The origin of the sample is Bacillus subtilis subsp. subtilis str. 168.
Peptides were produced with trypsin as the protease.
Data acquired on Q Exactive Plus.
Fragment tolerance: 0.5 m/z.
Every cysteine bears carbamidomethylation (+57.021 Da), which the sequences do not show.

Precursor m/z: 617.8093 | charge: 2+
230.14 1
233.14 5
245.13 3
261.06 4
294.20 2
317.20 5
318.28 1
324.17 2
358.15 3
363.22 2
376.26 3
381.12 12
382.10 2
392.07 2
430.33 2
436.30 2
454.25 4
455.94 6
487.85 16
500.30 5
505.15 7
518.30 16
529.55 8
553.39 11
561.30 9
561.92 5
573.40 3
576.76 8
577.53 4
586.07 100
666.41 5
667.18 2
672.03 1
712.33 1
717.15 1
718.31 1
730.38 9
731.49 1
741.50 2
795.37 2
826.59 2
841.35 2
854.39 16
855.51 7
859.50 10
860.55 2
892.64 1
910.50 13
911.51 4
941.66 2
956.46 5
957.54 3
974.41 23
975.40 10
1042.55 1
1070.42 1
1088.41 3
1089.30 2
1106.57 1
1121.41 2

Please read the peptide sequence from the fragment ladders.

The 2+ precursor at m/z 617.8093 corresponds to a neutral mass of 1233.604 Da.

y fragments, read from the C-terminus, starting with one water and one proton (19.018):
y2 294.20: +275.18 = maybe C(+57.02) + D, or F + K/Q, or K/Q + M(+15.99); order not shown
y3 381.12: +86.92 = S
y4 518.30: +137.18 = H
y6 730.38: +212.08 = maybe D + P, or L/I + V; order not shown
y7 859.50: +129.12 = E
y8 974.41: +114.91 = D
Difference between MH+ and the last y ion: 260.20 = maybe E + M, or F + L/I, or L/I + M(+15.99), or P + Y; order not shown

With a proton (1.007) as the starting point, the b ladder from the N-terminus reads:
b2 261.06: +260.05 = maybe E + M, or F + L/I, or L/I + M(+15.99), or P + Y; order not shown
b3 376.26: +115.20 = D
b4 505.15: +128.89 = E
b ion 854.39: +349.24 = maybe W + Y; order not shown
b ion 1088.41: +234.02 = maybe A + Y, or F + S, or H + P, or M(+15.99) + S; order not shown
Delta mass, final b ion to full peptide (MH+ minus water): 128.19 = K/Q

Given the precursor mass, the b ion at 1088.41 and the y ion at 294.20 break bonds that are 146.99 apart: possibly F, or M(+15.99)

Sequence with mass gaps: [gap 260.05]DE[gap 212.08]HS[gap 146.99](K/Q).

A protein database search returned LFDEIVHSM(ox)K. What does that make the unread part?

The gap of 260.05 is LF, calculated 260.152.
The gap of 212.08 is IV, calculated 212.152.
The gap of 146.99 is M(ox), calculated 147.035.
The peptide's calculated mass is 1233.606 Da.

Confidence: 0.99
Marked peaks: 294.20: y2 +M(ox)K | 381.12: y3 +S | 518.30: y4 +H | 730.38: y6 +IV | 859.50: y7 +E | 974.41: y8 +D | 487.85: y8(2+) | 561.30: y9(2+) +F | 261.06: b2 +LF | 376.26: b3 +D | 505.15: b4 +E | 854.39: b7 +IVH | 1088.41: b9 +SM(ox) | 500.30: y4-H2O | 841.35: y7-H2O | 956.46: y8-H2O | 358.15: b3-H2O | 233.14: a2 | 382.10: y3 isotope | 731.49: y6 isotope | 855.51: b7 isotope | 860.55: y7 isotope | 957.54: y8-H2O isotope | 975.40: y8 isotope | 1089.30: b9 isotope